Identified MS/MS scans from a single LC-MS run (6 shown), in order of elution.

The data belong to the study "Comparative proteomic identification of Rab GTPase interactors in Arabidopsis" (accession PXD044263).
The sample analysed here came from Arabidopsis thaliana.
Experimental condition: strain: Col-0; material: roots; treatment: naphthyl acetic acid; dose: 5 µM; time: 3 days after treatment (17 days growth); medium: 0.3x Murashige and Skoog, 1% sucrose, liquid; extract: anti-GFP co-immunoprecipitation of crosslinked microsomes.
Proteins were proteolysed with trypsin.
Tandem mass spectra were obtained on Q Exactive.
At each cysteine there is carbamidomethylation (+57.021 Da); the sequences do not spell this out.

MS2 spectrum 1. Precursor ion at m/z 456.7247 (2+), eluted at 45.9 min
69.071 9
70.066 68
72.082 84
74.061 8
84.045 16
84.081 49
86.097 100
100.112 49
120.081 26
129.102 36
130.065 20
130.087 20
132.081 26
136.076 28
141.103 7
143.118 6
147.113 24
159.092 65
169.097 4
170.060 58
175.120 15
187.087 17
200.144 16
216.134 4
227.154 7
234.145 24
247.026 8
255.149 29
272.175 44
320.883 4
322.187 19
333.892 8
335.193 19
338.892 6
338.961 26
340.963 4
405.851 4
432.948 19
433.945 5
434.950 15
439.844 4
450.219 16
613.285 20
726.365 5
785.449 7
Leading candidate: WIYDTSK
Reliability: 0.99
Assignments:
86.10	immonium L/I
159.09	immonium W
84.08	immonium K-NH3
272.18	a2
129.10	y1-H2O
136.08	immonium Y
234.15	y2
147.11	y1
130.09	y1-NH3
613.29	y5
335.19	y3
450.22	y4
74.06	immonium T
726.37	y6
216.13	y2-H2O

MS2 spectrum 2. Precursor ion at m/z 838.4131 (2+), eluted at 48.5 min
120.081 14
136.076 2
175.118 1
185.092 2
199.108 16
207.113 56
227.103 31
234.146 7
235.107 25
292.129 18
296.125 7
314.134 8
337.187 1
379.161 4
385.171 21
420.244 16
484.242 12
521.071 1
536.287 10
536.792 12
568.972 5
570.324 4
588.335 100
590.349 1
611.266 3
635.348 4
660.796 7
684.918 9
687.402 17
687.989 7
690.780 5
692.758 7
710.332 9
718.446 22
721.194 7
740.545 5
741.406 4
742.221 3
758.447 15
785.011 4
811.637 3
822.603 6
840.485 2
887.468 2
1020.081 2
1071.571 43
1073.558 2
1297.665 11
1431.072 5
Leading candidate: SFGSPEPSEAVPASVSK
Reliability: 0.99
Assignments:
588.34	y6
207.11	a2
1071.57	y11
227.10	int. PE
235.11	b2
385.17	int. PSEA
292.13	b3
687.40	y7
420.24	y4
199.11	int. PE-CO
758.45	y8
120.08	immonium F
484.24	int. PSEAV
536.79	y11++ isotope
1297.67	y13
536.29	y11++
314.13	int. SPE
234.15	y2
296.13	int. SPE-H2O
570.32	y6-H2O
379.16	b4
741.41	y8-NH3
611.27	int. PEPSEA
185.09	int. SP

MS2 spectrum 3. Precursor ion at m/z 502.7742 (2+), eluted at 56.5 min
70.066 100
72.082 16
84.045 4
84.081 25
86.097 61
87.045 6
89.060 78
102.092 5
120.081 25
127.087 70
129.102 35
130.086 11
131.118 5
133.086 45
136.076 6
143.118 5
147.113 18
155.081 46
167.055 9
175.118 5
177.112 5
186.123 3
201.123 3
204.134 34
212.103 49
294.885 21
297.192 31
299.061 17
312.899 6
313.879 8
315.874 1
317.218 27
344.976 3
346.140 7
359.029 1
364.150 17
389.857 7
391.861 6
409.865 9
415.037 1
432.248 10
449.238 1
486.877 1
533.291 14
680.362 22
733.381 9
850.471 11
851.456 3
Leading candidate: GPGLFTDIGK
Reliability: 0.99
Assignments:
70.07	immonium P
127.09	a2
86.10	immonium L/I
212.10	b3
155.08	b2
129.10	y1-H2O
204.13	y2
317.22	y3
84.08	immonium K-NH3
120.08	immonium F
680.36	y6
147.11	y1
364.15	int. FTD
533.29	y5
850.47	y8
130.09	y1-NH3
432.25	y4
346.14	int. FTD-H2O
186.12	y2-H2O

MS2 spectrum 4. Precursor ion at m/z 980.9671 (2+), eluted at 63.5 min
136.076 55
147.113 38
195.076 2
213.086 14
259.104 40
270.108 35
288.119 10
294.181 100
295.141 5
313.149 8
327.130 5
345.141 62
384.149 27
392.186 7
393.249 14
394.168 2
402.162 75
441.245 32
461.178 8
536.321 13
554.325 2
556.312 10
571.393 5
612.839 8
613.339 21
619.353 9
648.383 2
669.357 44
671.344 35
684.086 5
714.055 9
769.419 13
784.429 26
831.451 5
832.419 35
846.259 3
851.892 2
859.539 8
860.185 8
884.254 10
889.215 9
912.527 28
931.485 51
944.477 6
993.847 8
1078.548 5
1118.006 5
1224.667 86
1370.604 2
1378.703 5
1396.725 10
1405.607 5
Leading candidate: [Acetyl]-TSGGGYGDPSQKIDYVFK
Reliability: 0.99
Assignments:
294.18	y2
1224.67	y10
402.16	b5
345.14	b4
136.08	immonium Y
669.36	int. PSQKID
259.10	int. SGGG
147.11	y1
270.11	b3-H2O
671.34	y5
441.25	int. PSQK
912.53	y7
384.15	b5-H2O
784.43	y6
213.09	b2-H2O
393.25	y3
556.31	y4
1396.73	y12
288.12	b3
612.84	y10++
313.15	int. PSQ
1405.61	b14
327.13	b4-H2O
1378.70	y12-H2O
295.14	int. PSQ-H2O

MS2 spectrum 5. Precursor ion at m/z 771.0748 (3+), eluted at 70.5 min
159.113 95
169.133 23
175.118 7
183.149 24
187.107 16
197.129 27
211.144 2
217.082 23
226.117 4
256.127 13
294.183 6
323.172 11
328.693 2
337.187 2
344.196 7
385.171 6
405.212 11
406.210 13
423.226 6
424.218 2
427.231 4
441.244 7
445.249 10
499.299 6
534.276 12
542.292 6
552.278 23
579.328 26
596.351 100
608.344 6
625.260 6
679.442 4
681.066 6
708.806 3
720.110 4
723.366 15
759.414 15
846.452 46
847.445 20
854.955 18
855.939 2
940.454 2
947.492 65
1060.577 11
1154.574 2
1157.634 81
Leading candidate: SAPVFTPPQTQPLTSYPPNLR
Reliability: 0.99
Assignments:
596.35	y5
1157.63	y10
947.49	y8
846.45	y7
197.13	int. PV
183.15	int. PL-CO
169.13	int. PV-CO
552.28	int. PPQTQ
854.96	y15++
759.41	y6
256.13	b3
323.17	int. PPQ
1060.58	y9
344.20	int. PVF
175.12	y1
499.30	y4
226.12	int. PQ
1154.57	b11
424.22	int. TPPQ
337.19	b4-H2O
211.14	int. PL

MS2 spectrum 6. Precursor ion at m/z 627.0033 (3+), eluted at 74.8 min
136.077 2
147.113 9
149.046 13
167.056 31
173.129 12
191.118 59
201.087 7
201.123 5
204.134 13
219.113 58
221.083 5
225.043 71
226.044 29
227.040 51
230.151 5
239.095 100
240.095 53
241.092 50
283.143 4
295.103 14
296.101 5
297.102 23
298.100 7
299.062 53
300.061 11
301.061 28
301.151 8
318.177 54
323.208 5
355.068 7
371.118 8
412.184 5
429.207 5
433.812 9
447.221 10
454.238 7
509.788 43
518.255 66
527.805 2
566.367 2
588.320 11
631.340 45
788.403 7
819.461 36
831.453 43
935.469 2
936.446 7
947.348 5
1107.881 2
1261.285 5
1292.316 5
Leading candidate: FAEPTKNFLSLLAENGK
Reliability: 0.99
Assignments:
518.26	y5
191.12	a2
219.11	b2
318.18	y3
631.34	y6
831.45	y8
204.13	y2
447.22	y4
147.11	y1
301.15	y3-NH3
788.40	b7
429.21	y4-H2O
935.47	b8